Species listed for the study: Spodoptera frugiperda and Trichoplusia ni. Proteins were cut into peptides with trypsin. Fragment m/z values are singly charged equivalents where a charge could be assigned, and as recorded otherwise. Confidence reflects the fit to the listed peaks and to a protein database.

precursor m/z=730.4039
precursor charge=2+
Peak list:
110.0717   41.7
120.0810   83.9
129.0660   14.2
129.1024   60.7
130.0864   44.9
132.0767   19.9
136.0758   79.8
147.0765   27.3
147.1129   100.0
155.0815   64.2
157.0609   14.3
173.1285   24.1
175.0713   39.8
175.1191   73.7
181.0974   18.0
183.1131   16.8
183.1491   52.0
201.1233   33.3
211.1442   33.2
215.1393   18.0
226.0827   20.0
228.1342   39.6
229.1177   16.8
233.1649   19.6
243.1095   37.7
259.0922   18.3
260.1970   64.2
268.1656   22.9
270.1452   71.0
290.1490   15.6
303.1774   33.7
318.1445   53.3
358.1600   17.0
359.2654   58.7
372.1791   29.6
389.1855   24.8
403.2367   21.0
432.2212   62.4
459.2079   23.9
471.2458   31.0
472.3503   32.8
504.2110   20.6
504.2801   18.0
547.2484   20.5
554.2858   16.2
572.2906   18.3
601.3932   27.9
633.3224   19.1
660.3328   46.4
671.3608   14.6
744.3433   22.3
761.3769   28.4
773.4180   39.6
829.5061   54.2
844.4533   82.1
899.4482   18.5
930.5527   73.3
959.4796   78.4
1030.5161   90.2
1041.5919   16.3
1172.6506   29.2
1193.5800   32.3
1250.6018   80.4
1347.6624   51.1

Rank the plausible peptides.
* SSLNQTVEEIVIK [high]

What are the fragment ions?
129.1024 (y1-H2O+), 130.0864 (y1-NH3+), 147.0765 (a2+), 147.1129 (y1+), 157.0609 (b2-H2O+), 175.0713 (b2+), 260.1970 (y2+), 270.1452 (b3-H2O+), 358.1600 (int. VEE), 359.2654 (y3+), 372.1791 (int. EEI), 459.2079 (int. TVEE), 471.2458 (int. VEEI), 472.3503 (y4+), 601.3932 (y5+), 829.5061 (y7+), 930.5527 (y8+), 1041.5919 (y9-NH3+), 1172.6506 (y10+)

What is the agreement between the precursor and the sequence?
The error is +0.2 ppm, given a calculated m/z of 730.4038.

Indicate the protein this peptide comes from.
SFRICE_023454 (SFRICE_023454, A0A2H1VXP1, Spodoptera frugiperda), residues 1676 to 1688.

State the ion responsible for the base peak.
Ion: y1+. m/z: 147.1129. Corresponds to the last residue (K), charge 1+.

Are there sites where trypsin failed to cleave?
None were missed.